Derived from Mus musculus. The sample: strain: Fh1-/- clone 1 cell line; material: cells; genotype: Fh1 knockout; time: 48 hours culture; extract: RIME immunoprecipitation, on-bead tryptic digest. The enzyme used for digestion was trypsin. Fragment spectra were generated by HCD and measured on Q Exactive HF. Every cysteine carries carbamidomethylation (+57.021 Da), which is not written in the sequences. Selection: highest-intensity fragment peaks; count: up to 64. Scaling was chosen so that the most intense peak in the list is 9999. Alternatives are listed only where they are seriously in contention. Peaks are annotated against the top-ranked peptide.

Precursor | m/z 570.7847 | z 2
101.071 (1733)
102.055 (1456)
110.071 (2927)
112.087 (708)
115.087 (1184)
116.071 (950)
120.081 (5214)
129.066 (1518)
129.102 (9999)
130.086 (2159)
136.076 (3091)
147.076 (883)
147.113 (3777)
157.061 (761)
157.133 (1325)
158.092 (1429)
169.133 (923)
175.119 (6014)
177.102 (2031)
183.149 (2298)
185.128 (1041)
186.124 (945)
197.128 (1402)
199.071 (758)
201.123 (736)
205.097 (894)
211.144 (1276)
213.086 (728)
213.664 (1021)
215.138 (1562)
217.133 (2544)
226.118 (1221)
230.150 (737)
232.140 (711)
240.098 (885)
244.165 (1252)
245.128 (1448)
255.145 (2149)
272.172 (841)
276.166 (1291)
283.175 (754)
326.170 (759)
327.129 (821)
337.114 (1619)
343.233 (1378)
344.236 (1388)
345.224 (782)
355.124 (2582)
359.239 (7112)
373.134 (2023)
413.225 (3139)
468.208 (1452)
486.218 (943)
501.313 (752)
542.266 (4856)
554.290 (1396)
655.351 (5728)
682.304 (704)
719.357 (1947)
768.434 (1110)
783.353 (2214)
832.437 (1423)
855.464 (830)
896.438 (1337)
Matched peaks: 175.119 (y1 +R), 276.166 (y2 +T), 413.225 (y3 +H), 542.266 (y4 +E), 655.351 (y5 +L), 768.434 (y6 +L), 855.464 (y7 +S), 199.071 (b2 +(pyro)-QS), 373.134 (b4 +SS), 486.218 (b5 +L), 158.092 (y1-NH3), 355.124 (b4-H2O), 468.208 (b5-H2O), 101.071 (immonium Q), 102.055 (immonium E), 110.071 (immonium H), 112.087 (immonium R-NH3)
Best hit: (pyro)-QSSSLLEHTR
Estimated confidence: near certain
Mods: cyclisation to pyroglutamate on the N-terminus
Molecular formula: C47H77N15O18
Mass error: -2.0 ppm
Precursor neutral mass: 1139.555 Da